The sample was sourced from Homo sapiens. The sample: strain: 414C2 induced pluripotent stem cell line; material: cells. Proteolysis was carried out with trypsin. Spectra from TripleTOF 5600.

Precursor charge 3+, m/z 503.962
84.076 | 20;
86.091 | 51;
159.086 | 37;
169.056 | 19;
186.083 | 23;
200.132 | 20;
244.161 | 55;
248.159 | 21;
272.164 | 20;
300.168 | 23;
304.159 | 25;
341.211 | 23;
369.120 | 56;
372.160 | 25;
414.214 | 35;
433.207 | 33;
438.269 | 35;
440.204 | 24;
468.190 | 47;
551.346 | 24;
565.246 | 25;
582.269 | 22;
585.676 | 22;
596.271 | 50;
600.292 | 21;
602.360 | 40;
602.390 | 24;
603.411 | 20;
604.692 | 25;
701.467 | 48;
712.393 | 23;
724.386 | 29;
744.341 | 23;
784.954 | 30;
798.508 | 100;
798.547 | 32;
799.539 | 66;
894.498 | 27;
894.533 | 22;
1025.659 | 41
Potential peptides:
- GQWINLPVLQLTK (0.90)
Modifications: none | Chemical formula: C71H116N18O18 | Monoisotopic mass: 1508.8715 Da | Intensity explained: 18% | Bonds covered: 5 of 12 | Protein: Aladin (AAAS, Q9NRG9) | Precursor neutral mass: 1508.864 Da | Stretches of unproven order: G1-W3, I4-L6, L9-L11, T12-K13
Ions assigned: 798.508 -> y7+, 701.467 -> y6+, 372.160 -> b3+, 602.390 -> y5+, 582.269 -> b5-NH3+, 248.159 -> y2+